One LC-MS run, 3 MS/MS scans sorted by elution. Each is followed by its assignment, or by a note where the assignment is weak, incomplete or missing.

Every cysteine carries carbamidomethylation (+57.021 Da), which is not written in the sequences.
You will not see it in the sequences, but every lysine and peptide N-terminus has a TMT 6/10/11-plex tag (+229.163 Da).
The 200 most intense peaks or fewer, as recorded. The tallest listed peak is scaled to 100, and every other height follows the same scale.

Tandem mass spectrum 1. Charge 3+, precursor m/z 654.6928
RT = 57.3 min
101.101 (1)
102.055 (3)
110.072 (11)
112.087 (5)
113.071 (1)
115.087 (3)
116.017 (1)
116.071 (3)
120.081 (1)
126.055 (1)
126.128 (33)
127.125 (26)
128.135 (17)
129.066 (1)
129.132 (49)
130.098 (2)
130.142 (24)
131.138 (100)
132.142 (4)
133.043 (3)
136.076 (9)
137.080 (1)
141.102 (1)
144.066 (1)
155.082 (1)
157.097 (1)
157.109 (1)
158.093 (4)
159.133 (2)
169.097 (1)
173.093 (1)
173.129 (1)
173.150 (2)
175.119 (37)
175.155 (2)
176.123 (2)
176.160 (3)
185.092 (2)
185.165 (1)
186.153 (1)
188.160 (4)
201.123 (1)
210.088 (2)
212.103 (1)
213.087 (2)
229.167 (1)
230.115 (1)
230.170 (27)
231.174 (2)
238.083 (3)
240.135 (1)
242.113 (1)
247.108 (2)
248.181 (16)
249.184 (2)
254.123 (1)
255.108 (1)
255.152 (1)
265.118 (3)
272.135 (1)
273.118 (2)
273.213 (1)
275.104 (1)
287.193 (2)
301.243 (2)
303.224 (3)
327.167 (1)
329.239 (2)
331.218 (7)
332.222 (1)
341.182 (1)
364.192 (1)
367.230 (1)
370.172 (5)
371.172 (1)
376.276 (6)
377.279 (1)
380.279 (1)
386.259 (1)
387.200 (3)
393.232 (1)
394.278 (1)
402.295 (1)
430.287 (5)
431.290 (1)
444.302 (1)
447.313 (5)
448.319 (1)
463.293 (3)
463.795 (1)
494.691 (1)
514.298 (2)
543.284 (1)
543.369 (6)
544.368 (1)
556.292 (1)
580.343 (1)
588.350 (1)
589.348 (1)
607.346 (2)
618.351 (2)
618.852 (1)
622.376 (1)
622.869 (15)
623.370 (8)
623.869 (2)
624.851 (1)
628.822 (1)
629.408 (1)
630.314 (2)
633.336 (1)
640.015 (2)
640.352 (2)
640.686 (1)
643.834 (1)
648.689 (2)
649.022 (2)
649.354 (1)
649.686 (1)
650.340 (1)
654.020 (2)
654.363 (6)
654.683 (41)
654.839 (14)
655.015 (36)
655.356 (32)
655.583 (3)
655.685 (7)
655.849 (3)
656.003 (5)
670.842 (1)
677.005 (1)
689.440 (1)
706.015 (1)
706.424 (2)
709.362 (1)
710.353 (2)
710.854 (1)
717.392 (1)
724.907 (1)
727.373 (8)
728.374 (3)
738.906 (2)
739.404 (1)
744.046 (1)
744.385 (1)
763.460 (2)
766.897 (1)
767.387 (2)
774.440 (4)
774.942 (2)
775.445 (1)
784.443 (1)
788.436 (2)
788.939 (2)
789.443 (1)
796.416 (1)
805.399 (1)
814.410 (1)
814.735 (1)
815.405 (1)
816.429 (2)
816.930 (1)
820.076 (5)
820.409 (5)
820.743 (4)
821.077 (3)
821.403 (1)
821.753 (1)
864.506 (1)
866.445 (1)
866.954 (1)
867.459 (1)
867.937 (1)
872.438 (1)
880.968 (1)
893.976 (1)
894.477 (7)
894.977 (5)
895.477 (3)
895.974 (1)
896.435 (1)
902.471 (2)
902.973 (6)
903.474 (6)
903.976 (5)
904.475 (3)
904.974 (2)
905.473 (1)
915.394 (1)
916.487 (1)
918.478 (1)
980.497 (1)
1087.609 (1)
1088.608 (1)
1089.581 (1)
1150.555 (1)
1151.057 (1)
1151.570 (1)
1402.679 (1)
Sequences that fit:
1. TIVYGTTNRPSGVPDR | 75%
Observed mass: 1961.057 Da
Labelled peaks: 175.119 is y1, 387.200 is y3, 543.284 is y5, 630.314 is y6, 727.373 is y7, 364.192 is y7^2+, 628.822 is y12^2+, 710.353 is y13^2+, 816.429 is y15^2+, 331.218 is b1, 444.302 is b2, 543.369 is b3, 763.460 is b5, 864.506 is b6, 618.351 is b9^2+, 738.906 is b12^2+, 788.436 is b13^2+, 894.477 is b15^2+, 157.109 is y1-H2O, 158.093 is y1-NH3, 272.135 is y2-H2O, 273.118 is y2-NH3, 370.172 is y3-NH3, 709.362 is y7-H2O, 866.445 is y8-NH3, 980.497 is y9-NH3, 1402.679 is y13-NH3, 303.224 is a1, 648.689 is precursor-H2O^3+, 242.113 is int PSG, 341.182 is int PSGV, 112.087 is imm R-NH3, 136.076 is imm Y, 230.170 is tag ion, 126.128 is reporter ion, 127.125 is reporter ion, 128.135 is reporter ion, 129.132 is reporter ion, 130.142 is reporter ion, 131.138 is reporter ion, 132.142 is reporter ion M+1, 137.080 is imm Y M+1, 176.123 is y1 M+1, 231.174 is tag ion M+1, 332.222 is b1 M+1, 371.172 is y3-NH3 M+1, 544.368 is b3 M+1, 618.852 is b9^2+ M+1, 649.022 is precursor-H2O^3+ M+1, 649.354 is precursor-H2O^3+ M+2, 649.686 is precursor-H2O^3+ M+3, 710.854 is y13^2+ M+1, 728.374 is y7 M+1, 739.404 is b12^2+ M+1, 788.939 is b13^2+ M+1, 789.443 is b13^2+ M+2, 816.930 is y15^2+ M+1, 894.977 is b15^2+ M+1, 895.477 is b15^2+ M+2, 895.974 is b15^2+ M+3

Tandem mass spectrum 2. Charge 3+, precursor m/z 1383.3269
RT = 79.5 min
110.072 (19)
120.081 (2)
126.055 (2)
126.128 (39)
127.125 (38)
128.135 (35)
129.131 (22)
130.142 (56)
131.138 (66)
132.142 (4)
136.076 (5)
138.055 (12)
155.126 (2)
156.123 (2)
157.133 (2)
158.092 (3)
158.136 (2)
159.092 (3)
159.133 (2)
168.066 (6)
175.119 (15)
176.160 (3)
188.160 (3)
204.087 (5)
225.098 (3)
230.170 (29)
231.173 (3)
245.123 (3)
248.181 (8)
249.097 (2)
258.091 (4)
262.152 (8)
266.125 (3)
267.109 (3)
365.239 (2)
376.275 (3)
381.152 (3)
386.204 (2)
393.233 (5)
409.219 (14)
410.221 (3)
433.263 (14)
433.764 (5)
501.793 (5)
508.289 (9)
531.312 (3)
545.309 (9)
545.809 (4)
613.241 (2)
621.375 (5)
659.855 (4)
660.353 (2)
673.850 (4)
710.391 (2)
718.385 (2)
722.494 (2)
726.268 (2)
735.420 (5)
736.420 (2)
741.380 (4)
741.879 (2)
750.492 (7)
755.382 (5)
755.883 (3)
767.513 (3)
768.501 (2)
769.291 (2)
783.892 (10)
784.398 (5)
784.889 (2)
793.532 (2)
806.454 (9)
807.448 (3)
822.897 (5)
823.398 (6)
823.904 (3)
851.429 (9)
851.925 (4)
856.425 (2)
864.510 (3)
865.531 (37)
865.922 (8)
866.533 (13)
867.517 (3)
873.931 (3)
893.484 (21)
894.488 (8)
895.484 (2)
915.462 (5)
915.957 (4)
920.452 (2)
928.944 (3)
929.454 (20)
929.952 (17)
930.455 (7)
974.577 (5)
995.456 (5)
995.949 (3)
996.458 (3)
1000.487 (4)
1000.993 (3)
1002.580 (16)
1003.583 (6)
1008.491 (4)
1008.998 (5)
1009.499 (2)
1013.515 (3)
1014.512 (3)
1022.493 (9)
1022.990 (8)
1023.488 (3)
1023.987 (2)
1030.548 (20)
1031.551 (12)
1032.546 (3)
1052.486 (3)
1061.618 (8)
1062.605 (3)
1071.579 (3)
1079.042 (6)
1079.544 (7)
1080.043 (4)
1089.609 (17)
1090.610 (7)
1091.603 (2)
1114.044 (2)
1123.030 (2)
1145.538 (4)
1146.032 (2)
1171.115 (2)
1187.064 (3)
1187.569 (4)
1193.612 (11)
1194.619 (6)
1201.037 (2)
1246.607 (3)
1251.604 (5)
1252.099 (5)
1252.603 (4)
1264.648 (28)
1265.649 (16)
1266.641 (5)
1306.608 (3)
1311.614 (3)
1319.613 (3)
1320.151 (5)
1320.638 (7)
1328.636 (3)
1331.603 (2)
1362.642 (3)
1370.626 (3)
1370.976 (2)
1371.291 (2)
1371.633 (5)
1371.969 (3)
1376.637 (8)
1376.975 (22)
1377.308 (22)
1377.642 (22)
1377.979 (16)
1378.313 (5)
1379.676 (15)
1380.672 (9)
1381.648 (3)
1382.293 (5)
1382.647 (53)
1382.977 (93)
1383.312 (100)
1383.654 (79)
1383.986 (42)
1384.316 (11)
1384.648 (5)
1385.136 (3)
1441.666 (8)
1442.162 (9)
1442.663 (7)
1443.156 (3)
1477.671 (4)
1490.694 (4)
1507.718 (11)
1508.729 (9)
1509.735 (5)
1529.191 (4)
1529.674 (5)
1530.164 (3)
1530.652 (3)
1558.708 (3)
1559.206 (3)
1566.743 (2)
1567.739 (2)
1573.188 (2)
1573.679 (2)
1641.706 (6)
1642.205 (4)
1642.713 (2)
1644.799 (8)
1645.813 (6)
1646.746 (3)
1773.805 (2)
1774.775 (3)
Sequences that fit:
1. YKDHSPCYGYQWLSEEHQDAYHSANLVFSR as its M+2 isotope | 99%
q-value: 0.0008; Observed mass: 4146.959 Da (M+2 peak)
Labelled peaks: 175.119 is y1, 262.152 is y2, 409.219 is y3, 508.289 is y4, 621.375 is y5, 735.420 is y6, 806.454 is y7, 893.484 is y8, 1030.548 is y9, 1193.612 is y10, 1264.648 is y11, 1379.676 is y12, 1507.718 is y13, 1644.799 is y14, 822.897 is y14^2+, 995.456 is y17^2+, 1529.191 is y25^2+, 393.233 is b1, 750.492 is b2, 433.263 is b3^2+, 1002.580 is b4, 501.793 is b4^2+, 1089.609 is b5, 545.309 is b5^2+, 673.850 is b7^2+, 755.382 is b8^2+, 783.892 is b9^2+, 929.454 is b11^2+, 1022.493 is b12^2+, 1079.042 is b13^2+, 1187.064 is b15^2+, 1251.604 is b16^2+, 1441.666 is b19^2+, 1558.708 is b21^2+, 158.092 is y1-NH3, 245.123 is y2-NH3, 718.385 is y6-NH3, 1013.515 is y9-NH3, 1362.642 is y12-NH3, 1490.694 is y13-NH3, 856.425 is b10-H2O^2+, 920.452 is b11-H2O^2+, 1114.044 is b14-NH3^2+, 1311.614 is b17-NH3^2+, 365.239 is a1, 722.494 is a2, 974.577 is a4, 1061.618 is a5, 1376.975 is precursor-NH3^3+, 225.098 is int HS, 249.097 is int EH-H2O, 258.091 is int PC, 266.125 is int HQ, 267.109 is int EH, 381.152 is int HQD, 386.204 is int SANL, 110.072 is imm H, 120.081 is imm F, 136.076 is imm Y, 159.092 is imm W, 230.170 is tag ion, 126.128 is reporter ion, 127.125 is reporter ion, 128.135 is reporter ion, 129.131 is reporter ion, 130.142 is reporter ion, 131.138 is reporter ion, 132.142 is reporter ion M+1, 231.173 is tag ion M+1, 410.221 is y3 M+1, 433.764 is b3^2+ M+1, 545.809 is b5^2+ M+1, 736.420 is y6 M+1, 755.883 is b8^2+ M+1, 784.398 is b9^2+ M+1, 823.398 is y14^2+ M+1, 823.904 is y14^2+ M+2, 894.488 is y8 M+1, 895.484 is y8 M+2, 929.952 is b11^2+ M+1, 930.455 is b11^2+ M+2, 1003.583 is b4 M+1, 1014.512 is y9-NH3 M+1, 1022.990 is b12^2+ M+1, 1023.488 is b12^2+ M+2, 1023.987 is b12^2+ M+3, 1031.551 is y9 M+1, 1032.546 is y9 M+2, 1079.544 is b13^2+ M+1, 1080.043 is b13^2+ M+2, 1090.610 is b5 M+1, 1187.569 is b15^2+ M+1, 1194.619 is y10 M+1, 1252.099 is b16^2+ M+1, 1252.603 is b16^2+ M+2, 1265.649 is y11 M+1, 1377.308 is precursor-NH3^3+ M+1, 1377.642 is precursor-NH3^3+ M+2, 1377.979 is precursor-NH3^3+ M+3, 1380.672 is y12 M+1, 1442.162 is b19^2+ M+1, 1442.663 is b19^2+ M+2, 1443.156 is b19^2+ M+3, 1508.729 is y13 M+1, 1509.735 is y13 M+2, 1559.206 is b21^2+ M+1, 1645.813 is y14 M+1

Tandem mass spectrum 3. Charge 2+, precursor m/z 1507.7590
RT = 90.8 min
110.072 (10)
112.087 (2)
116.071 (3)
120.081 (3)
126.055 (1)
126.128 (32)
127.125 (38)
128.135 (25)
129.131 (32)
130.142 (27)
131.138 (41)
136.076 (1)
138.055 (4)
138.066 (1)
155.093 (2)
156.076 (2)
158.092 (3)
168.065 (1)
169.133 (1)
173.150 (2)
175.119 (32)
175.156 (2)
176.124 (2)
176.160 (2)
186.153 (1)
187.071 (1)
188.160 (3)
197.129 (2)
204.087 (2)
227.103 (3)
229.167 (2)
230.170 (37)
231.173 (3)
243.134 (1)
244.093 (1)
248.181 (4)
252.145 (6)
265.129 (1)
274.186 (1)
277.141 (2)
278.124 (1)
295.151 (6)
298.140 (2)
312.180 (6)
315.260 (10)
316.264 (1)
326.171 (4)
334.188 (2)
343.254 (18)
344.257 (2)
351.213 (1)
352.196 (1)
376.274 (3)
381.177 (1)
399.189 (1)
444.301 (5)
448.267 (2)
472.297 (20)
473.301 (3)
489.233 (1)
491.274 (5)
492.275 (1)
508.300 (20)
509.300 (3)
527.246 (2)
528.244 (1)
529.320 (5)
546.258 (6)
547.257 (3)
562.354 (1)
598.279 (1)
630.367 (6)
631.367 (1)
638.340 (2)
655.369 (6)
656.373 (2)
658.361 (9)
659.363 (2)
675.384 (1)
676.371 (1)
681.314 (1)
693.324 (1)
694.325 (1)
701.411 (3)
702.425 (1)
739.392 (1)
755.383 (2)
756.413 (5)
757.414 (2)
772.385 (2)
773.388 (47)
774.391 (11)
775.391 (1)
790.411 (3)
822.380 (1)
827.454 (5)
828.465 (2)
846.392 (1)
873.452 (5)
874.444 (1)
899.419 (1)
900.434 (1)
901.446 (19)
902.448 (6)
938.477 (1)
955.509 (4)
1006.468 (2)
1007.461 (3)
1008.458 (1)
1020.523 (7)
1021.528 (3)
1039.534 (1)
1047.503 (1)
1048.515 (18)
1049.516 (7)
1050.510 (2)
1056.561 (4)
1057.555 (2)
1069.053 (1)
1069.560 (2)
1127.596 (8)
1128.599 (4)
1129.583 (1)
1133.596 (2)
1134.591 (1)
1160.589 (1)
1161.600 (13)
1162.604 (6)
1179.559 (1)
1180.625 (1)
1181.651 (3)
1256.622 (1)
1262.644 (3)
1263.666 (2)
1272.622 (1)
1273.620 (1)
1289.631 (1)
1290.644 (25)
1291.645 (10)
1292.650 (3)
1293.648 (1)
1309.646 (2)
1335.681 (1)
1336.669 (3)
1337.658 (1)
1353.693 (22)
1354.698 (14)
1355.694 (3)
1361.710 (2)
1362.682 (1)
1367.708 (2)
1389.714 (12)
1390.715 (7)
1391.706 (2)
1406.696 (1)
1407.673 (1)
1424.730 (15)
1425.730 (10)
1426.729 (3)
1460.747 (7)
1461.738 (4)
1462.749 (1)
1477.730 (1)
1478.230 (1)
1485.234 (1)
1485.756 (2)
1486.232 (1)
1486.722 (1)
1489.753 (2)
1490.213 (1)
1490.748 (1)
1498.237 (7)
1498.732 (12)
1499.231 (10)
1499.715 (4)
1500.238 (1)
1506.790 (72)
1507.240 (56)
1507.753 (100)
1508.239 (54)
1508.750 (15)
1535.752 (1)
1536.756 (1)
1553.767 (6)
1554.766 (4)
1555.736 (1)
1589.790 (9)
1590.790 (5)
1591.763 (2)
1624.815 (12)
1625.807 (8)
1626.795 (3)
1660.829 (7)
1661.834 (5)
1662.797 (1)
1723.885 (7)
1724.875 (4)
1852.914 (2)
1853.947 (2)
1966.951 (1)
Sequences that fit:
1. LEGEDQFLEVAEAPEATQATFPVHR as its M+1 isotope | 99%
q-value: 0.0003; Observed mass: 3013.503 Da (M+1 peak)
Labelled peaks: 175.119 is y1, 312.180 is y2, 508.300 is y4, 655.369 is y5, 756.413 is y6, 827.454 is y7, 955.509 is y8, 1056.561 is y9, 1127.596 is y10, 1353.693 is y12, 1424.730 is y13, 1553.767 is y14, 1624.815 is y15, 1723.885 is y16, 1852.914 is y17, 343.254 is b1, 472.297 is b2, 529.320 is b3, 658.361 is b4, 773.388 is b5, 901.446 is b6, 1048.515 is b7, 1161.600 is b8, 1290.644 is b9, 1389.714 is b10, 1460.747 is b11, 1589.790 is b12, 1660.829 is b13, 158.092 is y1-NH3, 295.151 is y2-NH3, 491.274 is y4-NH3, 638.340 is y5-NH3, 739.392 is y6-NH3, 938.477 is y8-NH3, 1039.534 is y9-NH3, 1335.681 is y12-H2O, 1336.669 is y12-NH3, 1535.752 is y14-H2O, 755.383 is b5-H2O, 1272.622 is b9-H2O, 1273.620 is b9-NH3, 315.260 is a1, 444.301 is a2, 630.367 is a4, 873.452 is a6, 1020.523 is a7, 1262.644 is a9, 1361.710 is a10, 169.133 is int PV-CO, 187.071 is int EG, 197.129 is int PV, 227.103 is int PE, 243.134 is int LE, 244.093 is int DQ, 298.140 is int EAP, 334.188 is int PVH, 399.189 is int PEAT, 527.246 is int PEATQ, 598.279 is int PEATQA, 110.072 is imm H, 112.087 is imm R-NH3, 120.081 is imm F, 230.170 is tag ion, 126.128 is reporter ion, 127.125 is reporter ion, 128.135 is reporter ion, 129.131 is reporter ion, 130.142 is reporter ion, 131.138 is reporter ion, 176.124 is y1 M+1, 231.173 is tag ion M+1, 316.264 is a1 M+1, 344.257 is b1 M+1, 473.301 is b2 M+1, 492.275 is y4-NH3 M+1, 509.300 is y4 M+1, 528.244 is int PEATQ M+1, 631.367 is a4 M+1, 656.373 is y5 M+1, 659.363 is b4 M+1, 757.414 is y6 M+1, 774.391 is b5 M+1, 775.391 is b5 M+2, 902.448 is b6 M+1, 1021.528 is a7 M+1, 1049.516 is b7 M+1, 1057.555 is y9 M+1, 1128.599 is y10 M+1, 1162.604 is b8 M+1, 1291.645 is b9 M+1, 1292.650 is b9 M+2, 1293.648 is b9 M+3, 1354.698 is y12 M+1, 1355.694 is y12 M+2, 1390.715 is b10 M+1, 1425.730 is y13 M+1, 1426.729 is y13 M+2, 1536.756 is y14-H2O M+1, 1554.766 is y14 M+1, 1590.790 is b12 M+1, 1625.807 is y15 M+1, 1661.834 is b13 M+1, 1724.875 is y16 M+1

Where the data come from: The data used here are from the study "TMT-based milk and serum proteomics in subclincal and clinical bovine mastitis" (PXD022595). The sample is from Bos taurus. Sample conditions: material: serum. The peptides come from proteins digested with trypsin. The instrument was Q Exactive.